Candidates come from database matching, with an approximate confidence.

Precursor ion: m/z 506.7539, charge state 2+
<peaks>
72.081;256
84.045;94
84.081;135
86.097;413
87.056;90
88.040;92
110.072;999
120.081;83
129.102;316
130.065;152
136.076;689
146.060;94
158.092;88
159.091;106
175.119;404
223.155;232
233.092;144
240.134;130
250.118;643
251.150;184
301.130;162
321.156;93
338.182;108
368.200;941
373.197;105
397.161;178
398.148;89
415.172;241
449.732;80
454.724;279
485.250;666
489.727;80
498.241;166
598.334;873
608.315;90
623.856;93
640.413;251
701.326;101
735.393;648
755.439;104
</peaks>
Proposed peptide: NYHIFYR
Estimated confidence: 99%
Modified residues: none | Error: +0.6 ppm | Share of listed intensity explained: 75% | Bond coverage: 6 of 6 | Precursor neutral mass: 1011.493 Da
Assigned peaks: Imm-H = 110.072, y5++ = 368.200, y4 = 598.334, Imm-Y = 136.076, y3 = 485.250, y5 = 735.393, a2 = 250.118, Imm-L/I = 86.097, y1 = 175.119, b3 = 415.172, internal HI-CO = 223.155, internal HI = 251.150, b3-H2O = 397.161, precursor-NH3++ = 498.241, internal YH = 301.130, y2 = 338.182, y2-NH3 = 321.156, a1 = 87.056, b3-NH3 = 398.148, y1-NH3 = 158.092, Imm-F = 120.081, y6++ = 449.732

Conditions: Organisms in this study: Homo sapiens and Mus musculus. Digestion of the proteins employed trypsin. MS/MS acquired on Q Exactive.